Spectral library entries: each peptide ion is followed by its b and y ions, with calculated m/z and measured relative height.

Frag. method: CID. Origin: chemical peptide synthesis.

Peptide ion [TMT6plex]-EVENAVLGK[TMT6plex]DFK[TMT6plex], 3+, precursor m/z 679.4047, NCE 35
(359.213, 0.19) = b1
(376.276, 0.09) = y1
(458.281, 0.11) = b2
(498.318, 0.09) = y4 2+
(523.344, 0.89) = y2
(526.829, 0.28) = y5 2+
(583.371, 0.37) = y6 2+
(587.324, 0.17) = b3
(632.905, 0.15) = y7 2+
(638.371, 0.17) = y3
(668.424, 0.07) = y8 2+
(699.922, 0.24) = b9 2+
(701.367, 0.15) = b4
(725.445, 0.31) = y9 2+
(757.435, 1.00) = b10 2+
(772.404, 0.26) = b5
(789.966, 0.24) = y10 2+
(830.969, 0.15) = b11 2+
(839.501, 0.50) = y11 2+
(871.472, 0.28) = b6
(984.556, 0.15) = b7
(995.629, 0.02) = y4
(1041.578, 0.04) = b8
(1052.651, 0.13) = y5
(1165.734, 0.09) = y6

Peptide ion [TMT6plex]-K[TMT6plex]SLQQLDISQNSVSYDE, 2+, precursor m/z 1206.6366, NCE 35
(513.183, 0.02) = y4
(587.428, 0.10) = b1
(612.251, 0.02) = y5
(674.460, 0.03) = b2
(692.932, 0.16) = b8 2+
(699.283, 0.02) = y6
(736.448, 0.06) = b9 2+
(787.544, 0.05) = b3
(800.477, 0.15) = b10 2+
(813.326, 0.02) = y7
(857.499, 0.31) = b11 2+
(901.015, 0.42) = b12 2+
(915.603, 0.12) = b4
(941.385, 0.52) = y8
(950.549, 0.34) = b13 2+
(994.065, 0.28) = b14 2+
(1028.417, 0.06) = y9
(1043.661, 0.15) = b5
(1075.597, 0.09) = b15 2+
(1133.110, 1.00) = b16 2+
(1141.501, 0.09) = y10
(1156.745, 0.25) = b6
(1271.772, 0.66) = b7
(1384.856, 0.42) = b8
(1471.888, 0.11) = b9
(1599.947, 0.10) = b10
(1713.990, 0.05) = b11
(1801.022, 0.01) = b12
(1825.845, 0.01) = y16
(1900.090, 0.01) = b13

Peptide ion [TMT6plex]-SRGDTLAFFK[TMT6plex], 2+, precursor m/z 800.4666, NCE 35
(317.202, 0.02) = b1
(376.276, 0.26) = y1
(465.764, 0.02) = b7 2+
(473.303, 0.17) = b2
(523.344, 0.28) = y2
(530.325, 0.06) = b3
(612.832, 0.03) = b9 2+
(642.369, 0.02) = y9 2+
(645.352, 0.97) = b4
(670.413, 0.23) = y3
(741.450, 0.17) = y4
(746.399, 0.04) = b5
(854.534, 0.08) = y5
(859.484, 0.06) = b6
(930.521, 0.17) = b7
(955.581, 1.00) = y6
(1070.608, 0.03) = y7
(1077.589, 0.17) = b8
(1127.630, 0.22) = y8
(1224.657, 0.17) = b9

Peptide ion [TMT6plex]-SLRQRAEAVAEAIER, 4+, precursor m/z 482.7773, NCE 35
(175.119, 0.29) = y1
(209.126, 0.03) = y3 2+
(244.645, 0.03) = y4 2+
(290.854, 0.13) = b5 3+
(293.697, 0.07) = b3 2+
(304.162, 0.15) = y2
(317.202, 0.01) = b1
(344.685, 0.02) = y6 2+
(357.727, 0.84) = b4 2+
(381.226, 0.44) = b8 3+
(405.554, 0.59) = y11 3+
(414.249, 0.61) = b9 3+
(417.246, 0.33) = y3
(430.286, 0.05) = b2
(435.777, 0.07) = b5 2+
(437.928, 0.85) = b10 3+
(448.241, 0.02) = y12 3+
(471.296, 0.33) = b6 2+
(488.283, 0.32) = y4
(500.274, 0.03) = y13 3+
(504.621, 1.00) = b12 3+
(529.777, 0.03) = y10 2+
(535.817, 0.05) = b7 2+
(537.969, 0.04) = y14 3+
(542.316, 0.21) = b13 3+
(571.336, 0.18) = b8 2+
(585.330, 0.77) = b14 3+
(586.387, 0.16) = b3
(607.828, 0.11) = y11 2+
(617.325, 0.42) = y5
(620.870, 0.29) = b9 2+
(656.388, 0.26) = b10 2+
(671.857, 0.12) = y12 2+
(688.362, 0.37) = y6
(714.446, 0.02) = b4
(720.910, 0.37) = b11 2+
(749.908, 0.01) = y13 2+
(756.428, 0.73) = b12 2+
(787.431, 0.12) = y7
(806.450, 0.02) = y14 2+
(812.970, 0.11) = b13 2+
(858.468, 0.08) = y8
(1058.548, 0.02) = y10

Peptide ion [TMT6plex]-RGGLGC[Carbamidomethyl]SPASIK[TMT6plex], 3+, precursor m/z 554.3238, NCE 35
(250.661, 0.02) = b3 2+
(324.218, 0.02) = y4 2+
(335.714, 0.07) = b5 2+
(372.744, 0.33) = y5 2+
(376.276, 0.84) = y1
(386.271, 0.03) = b1
(415.729, 0.34) = b6 2+
(443.293, 0.03) = b2
(459.245, 0.39) = b7 2+
(489.360, 0.49) = y2
(500.314, 0.11) = b3
(507.771, 0.21) = b8 2+
(524.787, 0.07) = y8 2+
(543.290, 0.69) = b9 2+
(576.392, 0.90) = y3
(586.806, 0.52) = b10 2+
(609.839, 0.03) = y10 2+
(613.398, 0.03) = b4
(638.350, 0.03) = y11 2+
(643.348, 0.15) = b11 2+
(647.429, 0.41) = y4
(670.420, 0.07) = b5
(744.482, 1.00) = y5
(830.450, 0.03) = b6
(831.514, 0.11) = y6
(917.482, 0.18) = b7

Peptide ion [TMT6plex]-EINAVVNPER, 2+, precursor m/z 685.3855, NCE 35
(304.162, 0.01) = y2
(359.213, 0.68) = b1
(401.214, 0.26) = y3
(472.297, 0.33) = b2
(515.257, 0.20) = y4
(586.340, 0.38) = b3
(614.326, 0.29) = y5
(657.377, 0.59) = b4
(713.394, 0.24) = y6
(756.445, 1.00) = b5
(784.431, 0.27) = y7
(855.514, 0.86) = b6
(898.474, 0.60) = y8
(969.557, 0.98) = b7
(1011.558, 0.72) = y9
(1066.609, 0.01) = b8
(1195.652, 0.40) = b9

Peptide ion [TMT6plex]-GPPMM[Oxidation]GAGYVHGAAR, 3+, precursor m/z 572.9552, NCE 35
(175.119, 0.11) = y1
(256.140, 0.28) = y5 2+
(287.192, 0.11) = b1
(305.675, 0.11) = y6 2+
(374.215, 0.56) = y4
(384.244, 0.11) = b2
(387.206, 0.11) = y7 2+
(415.717, 0.22) = y8 2+
(451.236, 0.11) = y9 2+
(479.746, 0.28) = y10 2+
(511.274, 1.00) = y5
(553.264, 0.39) = y11 2+
(610.342, 0.67) = y6
(612.338, 0.89) = b4
(672.326, 0.33) = b11 2+
(700.836, 0.06) = b12 2+
(715.837, 0.11) = y14 2+
(736.355, 0.11) = b13 2+
(759.373, 0.17) = b5
(771.873, 0.22) = b14 2+
(773.405, 0.28) = y7
(816.395, 0.17) = b6
(830.427, 0.72) = y8
(887.432, 0.17) = b7
(901.464, 0.11) = y9
(944.453, 0.28) = b8
(958.485, 0.28) = y10
(1107.516, 0.11) = b9
(1206.585, 0.11) = b10

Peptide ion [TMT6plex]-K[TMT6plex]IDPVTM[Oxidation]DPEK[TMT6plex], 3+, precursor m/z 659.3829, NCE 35
(301.689, 0.01) = y3 2+
(350.760, 0.01) = b2 2+
(359.203, 0.01) = y4 2+
(376.276, 0.03) = y1
(408.273, 1.00) = b3 2+
(483.244, 0.01) = y6 2+
(506.334, 0.07) = b5 2+
(556.858, 0.02) = b6 2+
(581.305, 0.02) = y8 2+
(602.371, 0.30) = y3
(630.375, 0.03) = b7 2+
(638.818, 0.79) = y9 2+
(687.889, 0.23) = b8 2+
(717.398, 0.03) = y4
(800.936, 0.02) = b10 2+
(815.539, 0.05) = b3
(864.433, 0.01) = y5
(965.481, 0.02) = y6
(1011.660, 0.02) = b5
(1161.602, 0.14) = y8

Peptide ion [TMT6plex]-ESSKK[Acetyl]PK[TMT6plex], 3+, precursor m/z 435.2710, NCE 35
(188.642, 0.01) = y1 2+
(237.168, 0.19) = y2 2+
(322.221, 0.11) = y3 2+
(331.190, 0.02) = b4 2+
(359.213, 0.04) = b1
(376.276, 0.10) = y1
(386.268, 0.08) = y4 2+
(416.242, 0.47) = b5 2+
(429.784, 0.15) = y5 2+
(446.245, 0.02) = b2
(464.769, 0.01) = b6 2+
(473.328, 1.00) = y2
(643.434, 0.09) = y3
(661.372, 0.17) = b4

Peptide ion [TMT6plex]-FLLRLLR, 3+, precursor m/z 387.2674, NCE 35
(175.119, 0.35) = y1
(201.147, 0.04) = y3 2+
(279.198, 0.06) = y4 2+
(288.203, 0.25) = y2
(335.740, 0.05) = y5 2+
(377.239, 0.22) = b1
(380.258, 0.62) = b4 2+
(392.282, 0.07) = y6 2+
(401.287, 0.58) = y3
(436.800, 0.28) = b5 2+
(490.323, 0.87) = b2
(493.342, 1.00) = b6 2+
(603.407, 0.19) = b3